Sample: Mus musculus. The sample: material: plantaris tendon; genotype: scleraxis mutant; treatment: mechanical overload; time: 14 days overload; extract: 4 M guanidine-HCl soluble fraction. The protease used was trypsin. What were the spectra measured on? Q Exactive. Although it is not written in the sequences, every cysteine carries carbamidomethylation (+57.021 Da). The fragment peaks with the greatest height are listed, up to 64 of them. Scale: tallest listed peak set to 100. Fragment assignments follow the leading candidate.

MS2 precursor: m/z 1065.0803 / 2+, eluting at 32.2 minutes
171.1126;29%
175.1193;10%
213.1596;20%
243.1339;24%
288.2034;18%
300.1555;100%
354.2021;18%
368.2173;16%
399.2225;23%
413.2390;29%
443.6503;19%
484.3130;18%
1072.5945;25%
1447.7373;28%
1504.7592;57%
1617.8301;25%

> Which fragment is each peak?
175.1193 (y1), 288.2034 (y2), 1072.5945 (y9), 1447.7373 (y12), 1504.7592 (y13), 1617.8301 (y14), 171.1126 (b2), 300.1555 (b3), 413.2390 (b4), 213.1596 (int. LV), 243.1339 (int. EL), 399.2225 (int. GELV)

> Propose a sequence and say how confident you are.
LGELVLGPYDNTVVLEELR
Conf.: very strong, 99%
Not ruled out: n/a

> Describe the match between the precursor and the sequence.
The m/z calculates to 1065.0781, so the error is +2.1 ppm.

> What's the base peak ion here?
Assignment for m/z 300.1555: b3, i.e. the first 3 residues (LGE), charge 1+.

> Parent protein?
Collagen alpha-1(XII) chain (Col12a1, Q60847), residues 1130 to 1148.

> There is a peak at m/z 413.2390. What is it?
The peak at m/z 413.2390 belongs to b4, i.e. the first 4 residues (LGEL), charge 1+.